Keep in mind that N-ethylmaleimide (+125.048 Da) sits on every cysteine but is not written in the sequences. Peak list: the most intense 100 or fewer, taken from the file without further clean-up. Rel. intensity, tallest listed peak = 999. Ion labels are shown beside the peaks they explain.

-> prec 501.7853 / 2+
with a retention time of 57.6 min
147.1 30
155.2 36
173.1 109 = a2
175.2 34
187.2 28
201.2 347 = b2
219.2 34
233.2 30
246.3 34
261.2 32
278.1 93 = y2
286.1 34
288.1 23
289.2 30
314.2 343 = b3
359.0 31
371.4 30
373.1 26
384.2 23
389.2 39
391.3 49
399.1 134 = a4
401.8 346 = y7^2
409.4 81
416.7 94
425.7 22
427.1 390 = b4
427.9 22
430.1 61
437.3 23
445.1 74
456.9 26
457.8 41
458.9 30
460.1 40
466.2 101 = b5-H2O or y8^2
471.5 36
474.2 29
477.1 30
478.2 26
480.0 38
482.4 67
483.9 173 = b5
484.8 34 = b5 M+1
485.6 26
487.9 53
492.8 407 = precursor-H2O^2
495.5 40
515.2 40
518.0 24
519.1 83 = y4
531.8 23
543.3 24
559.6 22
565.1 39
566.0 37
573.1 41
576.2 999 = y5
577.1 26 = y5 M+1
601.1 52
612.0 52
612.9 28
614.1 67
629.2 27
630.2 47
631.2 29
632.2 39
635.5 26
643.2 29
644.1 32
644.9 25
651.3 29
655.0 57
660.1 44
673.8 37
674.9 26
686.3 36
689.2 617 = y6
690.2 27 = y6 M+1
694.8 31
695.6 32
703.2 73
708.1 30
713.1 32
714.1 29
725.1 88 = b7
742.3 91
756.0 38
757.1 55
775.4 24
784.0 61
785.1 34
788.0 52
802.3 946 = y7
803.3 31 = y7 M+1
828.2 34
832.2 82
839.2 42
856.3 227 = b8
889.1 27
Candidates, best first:
#1 AELLGQLMK (0.99)
Modified residues: none | Chemical formula: C44H79N11O13S | Share of listed intensity explained: 64% | Bond coverage: 6 of 8 | Order taken from the database: A1-E2, Q6-L7

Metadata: Proteins were subjected to digestion with trypsin. The peptide ions were fragmented by CID; the mass spectrometer was Orbitrap Fusion Lumos. Fragments were measured at unit resolution, so match them within 0.5 m/z.